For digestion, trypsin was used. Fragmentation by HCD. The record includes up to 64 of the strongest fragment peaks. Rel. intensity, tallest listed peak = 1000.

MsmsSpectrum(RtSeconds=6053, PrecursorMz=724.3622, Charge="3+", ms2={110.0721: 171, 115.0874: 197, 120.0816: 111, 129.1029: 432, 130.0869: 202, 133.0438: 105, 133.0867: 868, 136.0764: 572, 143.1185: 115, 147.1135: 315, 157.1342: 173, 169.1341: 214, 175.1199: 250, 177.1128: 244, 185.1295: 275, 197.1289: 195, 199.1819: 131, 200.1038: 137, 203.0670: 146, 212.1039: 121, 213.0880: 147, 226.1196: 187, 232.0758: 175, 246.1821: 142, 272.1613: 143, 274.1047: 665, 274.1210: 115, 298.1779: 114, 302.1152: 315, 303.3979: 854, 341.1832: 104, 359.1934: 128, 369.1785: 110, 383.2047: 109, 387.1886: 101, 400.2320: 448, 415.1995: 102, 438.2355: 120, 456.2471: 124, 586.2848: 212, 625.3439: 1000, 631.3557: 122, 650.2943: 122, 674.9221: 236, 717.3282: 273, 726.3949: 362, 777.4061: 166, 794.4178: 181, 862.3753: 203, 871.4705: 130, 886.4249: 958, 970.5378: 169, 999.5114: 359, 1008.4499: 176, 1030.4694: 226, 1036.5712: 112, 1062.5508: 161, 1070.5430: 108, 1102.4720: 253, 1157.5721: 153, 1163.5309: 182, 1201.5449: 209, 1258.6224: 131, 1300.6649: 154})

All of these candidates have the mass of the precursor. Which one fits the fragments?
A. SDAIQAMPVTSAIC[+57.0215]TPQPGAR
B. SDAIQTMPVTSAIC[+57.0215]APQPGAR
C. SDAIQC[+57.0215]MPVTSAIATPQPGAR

The peptide is SDAIQAMPVTSAIC[+57.0215]TPQPGAR (A). Number of matched b and y ions: 14 for A, 6 for B and 7 for C.

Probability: 99%
Ions assigned: 625.3439 (y6), 886.4249 (y8), 274.1047 (b3), 400.2320 (y4), 726.3949 (y7), 999.5114 (y9), 717.3282 (b7), 175.1199 (y1), 586.2848 (b6), 226.1196 (internal-PGA), 1157.5721 (y11), 203.0670 (b2), 272.1613 (internal-SAI), 1258.6224 (y12), 359.1934 (a4), 456.2471 (internal-PVTSA), 298.1779 (internal-PVT), 369.1785 (b4-H2O), 383.2047 (y4-NH3), 1070.5430 (y10), 133.0438 (Imm-C(cam)), 387.1886 (b4)